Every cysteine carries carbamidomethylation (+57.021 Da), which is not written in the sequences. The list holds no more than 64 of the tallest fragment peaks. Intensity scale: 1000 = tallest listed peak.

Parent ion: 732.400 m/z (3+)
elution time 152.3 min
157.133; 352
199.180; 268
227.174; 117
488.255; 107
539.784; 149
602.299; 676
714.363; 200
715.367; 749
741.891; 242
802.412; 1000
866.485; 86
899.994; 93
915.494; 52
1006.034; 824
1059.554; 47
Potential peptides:
#1 ALPDNRVLGLSGSLSINANQR, 90%
Bonds covered: 7 of 20
Measured neutral mass: 2194.178 Da
Peaks accounted for: 802.41 = y7 | 1006.03 = y19++ | 602.30 = y5 | 157.13 = a2 | 488.26 = y4 | 899.99 = y17++ | 915.49 = y8 | 1059.55 = y10

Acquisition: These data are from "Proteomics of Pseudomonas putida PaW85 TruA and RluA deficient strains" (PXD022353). The sample originates from Pseudomonas putida KT2440. The sample: strain: PaW85 (KT2440 isogenic); material: whole cells; genotype: wild type; medium: M9 glucose + casamino acids; time: mid-log phase. Digestion enzyme: trypsin. The spectra were recorded on LTQ Orbitrap XL.